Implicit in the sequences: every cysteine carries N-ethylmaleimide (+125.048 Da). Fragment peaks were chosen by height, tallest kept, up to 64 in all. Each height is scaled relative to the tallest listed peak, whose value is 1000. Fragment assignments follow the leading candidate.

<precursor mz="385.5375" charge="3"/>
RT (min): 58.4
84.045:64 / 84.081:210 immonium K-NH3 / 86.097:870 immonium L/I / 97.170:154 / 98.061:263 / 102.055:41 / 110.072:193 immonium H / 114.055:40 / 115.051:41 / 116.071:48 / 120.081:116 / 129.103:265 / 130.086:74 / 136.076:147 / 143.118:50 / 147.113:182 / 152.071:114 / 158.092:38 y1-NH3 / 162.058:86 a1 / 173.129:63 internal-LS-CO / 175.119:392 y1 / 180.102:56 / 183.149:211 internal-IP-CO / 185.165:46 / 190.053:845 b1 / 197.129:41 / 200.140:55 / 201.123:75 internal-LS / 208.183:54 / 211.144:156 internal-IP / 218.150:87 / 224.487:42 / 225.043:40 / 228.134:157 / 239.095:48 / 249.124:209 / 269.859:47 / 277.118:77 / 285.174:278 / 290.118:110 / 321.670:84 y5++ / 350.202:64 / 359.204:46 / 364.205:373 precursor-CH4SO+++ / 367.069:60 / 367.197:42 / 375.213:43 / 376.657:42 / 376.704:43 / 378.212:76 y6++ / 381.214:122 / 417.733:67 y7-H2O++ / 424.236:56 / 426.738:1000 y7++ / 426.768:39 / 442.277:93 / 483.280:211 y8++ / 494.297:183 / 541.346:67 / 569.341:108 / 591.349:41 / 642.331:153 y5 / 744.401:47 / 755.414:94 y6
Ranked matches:
1. [Acetyl]-M[Oxidation]IPLSHKDR [0.99]
Mods: acetylation on the N-terminus and oxidation on M1; Molecular formula: C49H83N15O15S; Theoretical neutral mass: 1153.5914 Da; Precursor mass error: -0.6 ppm; Intensity explained: 56%; Bond coverage: 5 of 8; Protein match: LD23375p (ZnT86D, Q9VGS1); Neutral mass: 1153.591 Da; Stretches of unproven order: S5-D8

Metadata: Species: Drosophila melanogaster. The sample: strain: S2R+; material: cells; genotype: control knockdown (lacZ dsRNA). The peptides come from proteins digested with trypsin. The peptide ions were fragmented by HCD; the mass spectrometer was Q Exactive Plus.